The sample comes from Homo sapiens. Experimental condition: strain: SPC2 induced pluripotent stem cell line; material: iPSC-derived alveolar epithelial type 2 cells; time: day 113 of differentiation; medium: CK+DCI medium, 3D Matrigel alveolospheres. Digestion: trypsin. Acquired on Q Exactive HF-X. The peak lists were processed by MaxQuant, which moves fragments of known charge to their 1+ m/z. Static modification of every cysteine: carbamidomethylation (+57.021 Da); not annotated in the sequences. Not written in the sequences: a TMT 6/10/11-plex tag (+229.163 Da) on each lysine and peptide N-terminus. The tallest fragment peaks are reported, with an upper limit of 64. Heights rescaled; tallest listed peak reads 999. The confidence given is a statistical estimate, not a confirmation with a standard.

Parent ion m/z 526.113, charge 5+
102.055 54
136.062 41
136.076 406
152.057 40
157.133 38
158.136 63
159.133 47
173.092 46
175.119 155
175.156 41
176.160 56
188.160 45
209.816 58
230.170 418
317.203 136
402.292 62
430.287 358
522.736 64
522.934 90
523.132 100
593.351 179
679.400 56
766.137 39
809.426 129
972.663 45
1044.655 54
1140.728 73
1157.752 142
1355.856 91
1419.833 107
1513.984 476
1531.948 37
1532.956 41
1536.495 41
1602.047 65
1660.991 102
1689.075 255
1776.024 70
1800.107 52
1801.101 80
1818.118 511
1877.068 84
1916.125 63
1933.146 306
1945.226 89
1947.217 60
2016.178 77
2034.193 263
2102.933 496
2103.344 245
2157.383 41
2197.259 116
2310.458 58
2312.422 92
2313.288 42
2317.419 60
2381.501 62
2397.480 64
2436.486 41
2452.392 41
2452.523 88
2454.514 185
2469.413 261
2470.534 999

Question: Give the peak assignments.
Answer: 1818.118 [y10], 230.170 [tag ion], 136.076 [immonium Y], 430.287 [b2], 1933.146 [y11], 2034.193 [y12], 1689.075 [y9], 593.351 [b3], 175.119 [y1], 1157.752 [y6], 317.203 [b1], 809.426 [b5], 2197.259 [y13], 1801.101 [y10-NH3], 2016.178 [y12-H2O], 1140.728 [y6-NH3], 1602.047 [y8], 1916.125 [y11-NH3], 402.292 [a2], 102.055 [immonium E], 1800.107 [y10-H2O]

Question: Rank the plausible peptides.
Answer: SLYTDESSKPGKNKR
Assignment confidence: confident, 99%

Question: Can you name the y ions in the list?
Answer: y1, y6, y8, y9, y10, y11, y12 and y13.